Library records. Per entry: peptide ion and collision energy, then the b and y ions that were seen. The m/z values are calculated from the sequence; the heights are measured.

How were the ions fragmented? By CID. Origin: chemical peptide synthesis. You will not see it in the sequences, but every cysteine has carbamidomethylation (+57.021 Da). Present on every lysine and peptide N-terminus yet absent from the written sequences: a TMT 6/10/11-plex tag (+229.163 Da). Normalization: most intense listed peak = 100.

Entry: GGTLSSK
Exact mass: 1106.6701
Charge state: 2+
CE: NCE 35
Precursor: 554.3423
m/z;Intensität [%];Zuordnung
287.1917;19;b(1)
344.2131;25;b(2)
376.2757;100;y(1)
382.7394;3;y(5)^2
445.2608;72;b(3)
463.3078;69;y(2)
550.3398;12;y(3)
558.3448;19;b(4)
645.3769;53;b(5)
663.4238;69;y(4)
732.4089;31;b(6)
764.4716;28;y(5)
821.4930;34;y(6)
$$$$

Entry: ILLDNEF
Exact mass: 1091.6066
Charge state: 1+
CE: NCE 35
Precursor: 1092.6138
m/z;Intensität [%];Zuordnung
343.2543;11;b(1)
456.3383;23;b(2)
569.4224;22;b(3)
684.4493;100;b(4)
750.3668;3;y(6)
798.4922;21;b(5)
927.5349;65;b(6)
$$$$

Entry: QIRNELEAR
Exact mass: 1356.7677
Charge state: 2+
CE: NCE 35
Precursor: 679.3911
m/z;Intensität [%];Zuordnung
246.1561;54;y(2)
358.2288;9;b(1)
371.2321;2;b(4)^2
375.1987;1;y(3)
435.7534;6;b(5)^2
471.3128;6;b(2)
488.2827;26;y(4)
492.2954;4;b(6)^2
500.7803;2;y(8)^2
556.8167;13;b(7)^2
592.3353;20;b(8)^2
617.3253;7;y(5)
627.4139;7;b(3)
731.3682;10;y(6)
741.4569;6;b(4)
870.4995;29;b(5)
887.4694;2;y(7)
983.5836;10;b(6)
1000.5534;2;y(8)
1112.6261;100;b(7)
1183.6632;21;b(8)
$$$$

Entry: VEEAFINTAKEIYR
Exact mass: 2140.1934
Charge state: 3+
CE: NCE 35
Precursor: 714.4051
m/z;Intensität [%];Zuordnung
329.2386;20;b(1)
338.1823;6;y(2)
451.2664;29;y(3)
458.2812;26;b(2)
469.2870;6;y(5)^2
504.8056;3;y(6)^2
555.3295;14;y(7)^2
580.3090;14;y(4)
587.3238;37;b(3)
612.3509;9;y(8)^2
658.3609;63;b(4)
668.8929;20;y(9)^2
742.4271;14;y(10)^2
777.9457;14;y(11)^2
781.4531;11;b(10)^2
805.4293;60;b(5)
842.4670;43;y(12)^2
845.9744;100;b(11)^2
902.5165;17;b(12)^2
918.5134;26;b(6)
937.5668;14;y(5)
984.0482;97;b(13)^2
1008.6039;17;y(6)
1032.5563;9;b(7)
1109.6516;6;y(7)
1223.6946;14;y(8)
$$$$

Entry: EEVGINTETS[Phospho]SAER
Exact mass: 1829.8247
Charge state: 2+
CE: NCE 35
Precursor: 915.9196
m/z;Intensität [%];Zuordnung
304.1616;3;y(2)
359.2128;11;b(1)
375.1987;11;y(3)
430.1633;10;y(7)^2
462.2307;17;y(4)
480.6871;3;y(8)^2
488.2554;21;b(2)
587.3238;17;b(3)
594.2506;7;y(10)^2
622.7614;7;y(11)^2
629.2291;12;y(5)
644.3453;14;b(4)
672.2956;14;y(12)^2
730.2767;15;y(6)
736.8169;4;y(13)^2
757.4293;35;b(5)
859.3193;31;y(7)
871.4723;100;b(6)
960.3670;12;y(8)
972.5200;12;b(7)
1074.4099;12;y(9)
1101.5625;22;b(8)
1187.4940;4;y(10)
1202.6102;12;b(9)
1244.5155;10;y(11)
1343.5839;5;y(12)
1456.6406;11;b(11)
1472.6265;5;y(13)
1527.6777;2;b(12)
1656.7203;20;b(13)
$$$$

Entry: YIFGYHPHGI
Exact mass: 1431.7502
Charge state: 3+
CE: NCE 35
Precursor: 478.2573
m/z;Intensität [%];Zuordnung
189.1234;12;y(2)
280.6506;16;y(5)^2
326.1823;13;y(3)
362.1823;12;y(6)^2
390.6930;24;y(7)^2
393.2336;21;b(1)
423.2350;29;y(4)
464.2272;83;y(8)^2
505.7685;26;b(6)^2
506.3176;77;b(2)
520.7692;2;y(9)^2
554.2949;5;b(7)^2
560.2939;9;y(5)
622.8243;100;b(8)^2
651.3351;83;b(9)^2
653.3860;17;b(3)
710.4075;37;b(4)
723.3573;8;y(6)
780.3787;20;y(7)
873.4708;38;b(5)
927.4471;1;y(8)
1010.5297;12;b(6)
$$$$

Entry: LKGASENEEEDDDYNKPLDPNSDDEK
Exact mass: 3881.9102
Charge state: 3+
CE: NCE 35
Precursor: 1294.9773
m/z;Intensität [%];Zuordnung
505.3183;4;y(2)
620.3453;4;y(3)
700.5121;2;b(2)
708.8904;1;b(9)^2
828.5707;2;b(4)
858.4644;5;y(11)^2
888.4386;2;b(12)^2
915.6028;2;b(5)
997.0176;12;y(13)^2
1033.4999;65;y(7)
1044.6454;3;b(6)
1054.5310;6;y(14)^2
1084.5052;1;b(15)^2
1112.0446;9;y(15)^2
1148.5269;4;y(8)
1158.6884;2;b(7)
1169.5580;1;y(16)^2
1234.0792;4;y(17)^2
1261.6110;5;y(9)
1263.1342;100;b(16)^2
1311.6605;2;b(17)^2
1358.6637;7;y(10)
1363.1218;3;y(19)^2
1368.2026;3;b(18)^2
1416.7734;9;b(9)
1420.1433;3;y(20)^2
1425.7161;97;b(19)^2
1528.1807;2;y(22)^2
1545.8160;2;b(10)
1574.7799;1;b(22)^2
1592.2100;1;y(24)^2
1632.2933;6;b(23)^2
1660.8430;8;b(11)
1689.8069;3;b(24)^2
1775.8700;9;b(12)
1890.8969;11;b(13)
1993.0278;1;y(13)
$$$$

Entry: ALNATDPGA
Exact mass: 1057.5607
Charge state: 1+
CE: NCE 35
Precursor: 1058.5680
m/z;Intensität [%];Zuordnung
414.2914;2;b(2)
528.3343;3;b(3)
599.3714;4;b(4)
700.4191;5;b(5)
815.4460;100;b(6)
969.5203;5;b(8)
$$$$

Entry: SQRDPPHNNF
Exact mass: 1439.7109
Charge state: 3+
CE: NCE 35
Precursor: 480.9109
m/z;Intensität [%];Zuordnung
280.1292;1;y(2)
301.1846;1;b(3)^2
358.6981;100;b(4)^2
394.1721;2;y(3)
407.2245;2;b(5)^2
420.6854;7;y(7)^2
455.7508;3;b(6)^2
524.2803;13;b(7)^2
531.2310;1;y(4)
581.3018;6;b(8)^2
638.3232;7;b(9)^2
716.3889;2;b(4)
725.3365;20;y(6)
$$$$

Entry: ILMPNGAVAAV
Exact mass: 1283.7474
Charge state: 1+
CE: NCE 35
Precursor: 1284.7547
m/z;Intensität [%];Zuordnung
456.3383;18;b(2)
587.3788;51;b(3)
684.4316;2;b(4)
698.3832;22;y(8)
798.4745;11;b(5)
829.4236;10;y(9)
855.4960;10;b(6)
926.5331;47;b(7)
942.5077;8;y(10)
1025.6016;78;b(8)
1096.6387;72;b(9)
1167.6758;100;b(10)
$$$$